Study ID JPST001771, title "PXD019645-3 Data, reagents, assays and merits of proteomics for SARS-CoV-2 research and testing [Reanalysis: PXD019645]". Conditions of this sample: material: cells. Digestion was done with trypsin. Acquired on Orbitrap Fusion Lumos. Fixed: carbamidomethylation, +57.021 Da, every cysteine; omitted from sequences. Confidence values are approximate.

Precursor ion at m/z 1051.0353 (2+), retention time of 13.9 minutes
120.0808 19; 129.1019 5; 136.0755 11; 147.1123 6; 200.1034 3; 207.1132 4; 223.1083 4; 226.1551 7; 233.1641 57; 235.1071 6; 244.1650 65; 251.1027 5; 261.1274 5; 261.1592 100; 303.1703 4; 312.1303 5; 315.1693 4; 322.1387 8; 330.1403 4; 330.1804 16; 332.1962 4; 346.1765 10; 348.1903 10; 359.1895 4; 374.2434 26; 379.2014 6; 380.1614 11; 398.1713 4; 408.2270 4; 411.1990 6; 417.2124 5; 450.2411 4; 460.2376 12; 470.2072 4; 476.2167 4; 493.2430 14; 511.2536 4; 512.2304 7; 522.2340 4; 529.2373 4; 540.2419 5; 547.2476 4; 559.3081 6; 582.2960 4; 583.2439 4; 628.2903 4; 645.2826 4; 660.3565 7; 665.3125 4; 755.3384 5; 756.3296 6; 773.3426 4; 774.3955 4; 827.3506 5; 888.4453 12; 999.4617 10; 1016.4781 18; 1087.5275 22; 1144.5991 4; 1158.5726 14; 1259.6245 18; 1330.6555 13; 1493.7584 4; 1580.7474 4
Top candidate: LFLFSYATAAQNNTVTDPK (0.99)
Modifications: none
Bond coverage: 15 of 18
Neutral mass: 2100.056 Da
Matched peaks: 261.16 b2; 244.17 y2; 233.16 a2; 374.24 b3; 1087.53 y10; 120.08 imm. F; 1259.62 y12; 330.18 LFS-H2O internal; 1158.57 y11; 1330.66 y13; 460.24 y4; 888.45 y8; 136.08 imm. Y; 380.16 FSY-H2O internal; 348.19 LFS internal; 999.46 y9-NH3; 322.14 SYA internal; 226.16 y2-H2O; 660.36 y6; 235.11 FS internal; 559.31 y5; 147.11 y1; 129.10 y1-H2O; 312.13 NNT-H2O internal; 251.10 SY internal; 398.17 FSY internal; 408.23 FLF internal; 207.11 FS-CO internal; 359.19 y3; 330.14 NNT internal; 223.11 SY-CO internal; 1580.75 y15; 511.25 LFSY internal; 774.40 y7; 200.10 AQ internal